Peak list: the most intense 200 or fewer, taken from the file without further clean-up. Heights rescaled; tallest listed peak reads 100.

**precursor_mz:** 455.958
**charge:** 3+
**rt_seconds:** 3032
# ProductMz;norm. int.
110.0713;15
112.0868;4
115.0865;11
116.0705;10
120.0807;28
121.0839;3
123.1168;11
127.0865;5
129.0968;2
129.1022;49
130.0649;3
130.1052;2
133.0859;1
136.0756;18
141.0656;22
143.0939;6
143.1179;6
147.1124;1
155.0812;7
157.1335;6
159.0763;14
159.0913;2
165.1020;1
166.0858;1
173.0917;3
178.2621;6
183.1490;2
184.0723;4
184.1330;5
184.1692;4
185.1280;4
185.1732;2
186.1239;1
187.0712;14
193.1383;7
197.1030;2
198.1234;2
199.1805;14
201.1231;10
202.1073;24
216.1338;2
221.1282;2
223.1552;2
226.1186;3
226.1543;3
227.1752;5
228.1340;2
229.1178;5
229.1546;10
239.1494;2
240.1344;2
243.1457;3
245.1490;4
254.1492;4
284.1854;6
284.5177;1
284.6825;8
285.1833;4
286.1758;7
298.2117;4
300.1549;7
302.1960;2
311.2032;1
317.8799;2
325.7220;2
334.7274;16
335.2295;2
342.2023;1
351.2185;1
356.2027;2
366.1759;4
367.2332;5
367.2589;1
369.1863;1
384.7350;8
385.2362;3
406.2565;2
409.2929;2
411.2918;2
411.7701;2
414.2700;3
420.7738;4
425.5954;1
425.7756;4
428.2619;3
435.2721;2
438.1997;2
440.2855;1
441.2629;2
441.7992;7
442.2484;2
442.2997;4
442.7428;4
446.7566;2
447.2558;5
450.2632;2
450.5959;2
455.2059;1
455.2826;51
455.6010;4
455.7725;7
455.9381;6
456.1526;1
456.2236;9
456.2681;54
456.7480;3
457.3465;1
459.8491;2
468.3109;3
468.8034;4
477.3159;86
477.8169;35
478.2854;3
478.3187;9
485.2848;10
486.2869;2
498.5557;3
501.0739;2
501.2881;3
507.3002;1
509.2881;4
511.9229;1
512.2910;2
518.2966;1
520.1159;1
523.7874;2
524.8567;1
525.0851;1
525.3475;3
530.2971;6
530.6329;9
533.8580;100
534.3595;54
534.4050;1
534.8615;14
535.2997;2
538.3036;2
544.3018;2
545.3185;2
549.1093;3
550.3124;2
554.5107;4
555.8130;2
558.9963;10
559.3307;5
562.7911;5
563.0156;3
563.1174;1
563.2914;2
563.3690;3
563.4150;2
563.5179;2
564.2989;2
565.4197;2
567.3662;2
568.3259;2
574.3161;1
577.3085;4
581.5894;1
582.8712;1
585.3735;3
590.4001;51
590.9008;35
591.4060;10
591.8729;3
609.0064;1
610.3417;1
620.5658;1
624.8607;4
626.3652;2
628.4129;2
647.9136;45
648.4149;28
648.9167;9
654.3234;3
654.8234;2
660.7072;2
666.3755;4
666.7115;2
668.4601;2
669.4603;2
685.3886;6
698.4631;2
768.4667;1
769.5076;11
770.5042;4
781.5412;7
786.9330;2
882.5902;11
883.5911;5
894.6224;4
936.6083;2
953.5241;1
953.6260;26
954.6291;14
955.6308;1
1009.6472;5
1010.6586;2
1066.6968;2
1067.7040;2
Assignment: ADIIALARKKGPL (confident)
PTMs: none; Calculated mass: 1364.8504 Da; Explained intensity: 49%; Bonds covered: 10 of 12; Observed mass: 1364.852 Da; Residues whose order the peaks leave open: R8-K9, P12-L13
Assigned peaks:
- y(2), 229.1546
- y(3), 286.1758
- y(4), 414.2700
- y(6), 698.4631
- y(7), 769.5076
- y(8), 882.5902
- y(8)^2, 441.7992
- y(9), 953.6260
- y(9)^2, 477.3159
- y(10)^2, 533.8580
- y(11)^2, 590.4001
- y(12)^2, 647.9136
- b(2), 187.0712
- b(3), 300.1549
- y(9)-17^2, 468.8034
- a(2), 159.0763
- GP-28 internal, 127.0865
- GP internal, 155.0812
- IA-28 internal, 157.1335
- IA internal, 185.1280
- KG internal, 186.1239
- II-28 internal, 199.1805
- DI-28 internal, 201.1231
- II internal, 227.1752
- DI internal, 229.1178
- IIA internal, 298.2117
- DII internal, 342.2023
- Imm-R-17, 112.0868
- y(8)^2 isotope, 442.2997
- y(9)^2 isotope, 477.8169
- y(9)^2 2nd isotope, 478.3187
- y(10)^2 isotope, 534.3595
- y(10)^2 2nd isotope, 534.8615
- y(11)^2 isotope, 590.9008
- y(11)^2 2nd isotope, 591.4060
- y(12)^2 isotope, 648.4149
- y(12)^2 2nd isotope, 648.9167
- y(7) isotope, 770.5042
- y(8) isotope, 883.5911
- y(9) isotope, 954.6291
- y(9) 2nd isotope, 955.6308

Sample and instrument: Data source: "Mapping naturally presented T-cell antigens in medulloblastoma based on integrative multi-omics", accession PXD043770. Taxonomy: Homo sapiens. The sample: material: brain tumor tissue; clinical group: medulloblastoma; extract: HLA class II immunoprecipitation (Tü39 and L243). The analysis was done without digesting the sample with a protease. For these measurements the instrument was Orbitrap Fusion Lumos and fragmentation was done by HCD.